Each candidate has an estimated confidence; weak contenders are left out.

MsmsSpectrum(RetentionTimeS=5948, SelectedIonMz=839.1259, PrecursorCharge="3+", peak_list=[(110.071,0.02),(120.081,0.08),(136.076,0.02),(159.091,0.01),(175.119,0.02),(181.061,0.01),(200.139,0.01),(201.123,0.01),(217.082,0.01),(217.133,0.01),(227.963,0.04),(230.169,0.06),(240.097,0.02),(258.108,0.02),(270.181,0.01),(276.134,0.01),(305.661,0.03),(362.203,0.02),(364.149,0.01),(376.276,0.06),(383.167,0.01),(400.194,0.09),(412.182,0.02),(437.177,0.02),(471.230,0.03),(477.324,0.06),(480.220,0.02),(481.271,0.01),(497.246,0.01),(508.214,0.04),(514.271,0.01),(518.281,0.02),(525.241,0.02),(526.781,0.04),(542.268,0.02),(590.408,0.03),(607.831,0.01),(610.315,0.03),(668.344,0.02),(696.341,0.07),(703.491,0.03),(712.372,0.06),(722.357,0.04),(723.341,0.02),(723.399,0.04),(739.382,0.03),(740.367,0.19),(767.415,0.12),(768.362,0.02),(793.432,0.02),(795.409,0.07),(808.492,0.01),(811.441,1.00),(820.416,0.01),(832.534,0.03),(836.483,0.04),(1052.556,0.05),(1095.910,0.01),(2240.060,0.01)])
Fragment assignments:
mz,ion
110.071,imm. H
120.081,imm. F
230.169,cleaved tag
305.661,b3^2
362.203,b4^2
376.276,y1
477.324,y2
481.271,b2
526.781,b7^2
590.408,y3
610.315,b3
703.491,y4
723.399,b4
808.492,a5
832.534,y5
836.483,b5
1052.556,b7
Sequence: [+229.1629]-HNEIITDFQEQVEILTK[+229.1629] (good)
Theoretical neutral mass: 2514.3735 Da
Error: -7.0 ppm
Bond coverage: 10 of 16
Protein: Paramyosin, long form (Prm, P35415)
Stretches of unproven order: H1-N2, T6-D7, F8-V12

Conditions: The biological material was derived from Drosophila melanogaster. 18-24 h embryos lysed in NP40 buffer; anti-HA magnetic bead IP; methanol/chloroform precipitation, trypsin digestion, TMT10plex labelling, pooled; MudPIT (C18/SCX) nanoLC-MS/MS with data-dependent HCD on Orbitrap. Experimental condition: material: embryos; time: 18-24 h after egg laying; extract: anti-HA immunoprecipitation; mixed conditions: BRWD3-HA IP and Oregon-R control IP, 3 replicates each. The proteins had been digested by trypsin. Instrument and fragmentation method: Orbitrap Fusion, HCD.